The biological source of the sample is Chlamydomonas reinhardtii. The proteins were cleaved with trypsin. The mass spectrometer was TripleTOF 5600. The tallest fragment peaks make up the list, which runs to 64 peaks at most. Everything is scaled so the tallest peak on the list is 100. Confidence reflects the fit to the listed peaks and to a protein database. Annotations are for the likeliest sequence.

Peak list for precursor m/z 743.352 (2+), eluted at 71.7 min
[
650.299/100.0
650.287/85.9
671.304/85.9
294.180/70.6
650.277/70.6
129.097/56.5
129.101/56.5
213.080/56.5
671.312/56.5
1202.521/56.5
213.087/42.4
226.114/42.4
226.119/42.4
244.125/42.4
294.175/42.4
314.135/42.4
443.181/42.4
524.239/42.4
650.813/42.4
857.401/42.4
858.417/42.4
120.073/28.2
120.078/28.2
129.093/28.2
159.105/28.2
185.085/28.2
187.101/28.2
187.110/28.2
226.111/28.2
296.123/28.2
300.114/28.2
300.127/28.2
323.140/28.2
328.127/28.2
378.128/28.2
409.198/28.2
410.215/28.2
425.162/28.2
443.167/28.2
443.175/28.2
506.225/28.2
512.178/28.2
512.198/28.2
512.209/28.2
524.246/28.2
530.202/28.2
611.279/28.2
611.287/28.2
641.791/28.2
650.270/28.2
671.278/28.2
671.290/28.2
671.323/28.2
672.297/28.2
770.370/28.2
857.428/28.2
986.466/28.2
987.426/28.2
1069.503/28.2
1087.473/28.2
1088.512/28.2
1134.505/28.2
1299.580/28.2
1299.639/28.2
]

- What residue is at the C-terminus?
  Residue: phenylalanine (F).

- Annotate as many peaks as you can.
  650.287 = y11^2, 671.304 = y5, 294.180 = y2, 1202.521 = y10, 314.135 = PDT internal, 524.239 = y4, 857.401 = y7, 187.110 = b2, 296.123 = PDT-18 internal, 378.128 = FDD internal, 443.175 = PDTE internal, 506.225 = y4-18, 611.279 = b6-18, 770.370 = y6, 1069.503 = y9-18, 1087.473 = y9, 1299.580 = y11

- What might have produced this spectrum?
  VSPDTESVFDDKF, 99%

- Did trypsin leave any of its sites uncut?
  1 altogether: after K12.

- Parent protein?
  E1 ubiquitin-activating enzyme (CHLRE_09g386400v5, A8J1C1), residues 552 to 564.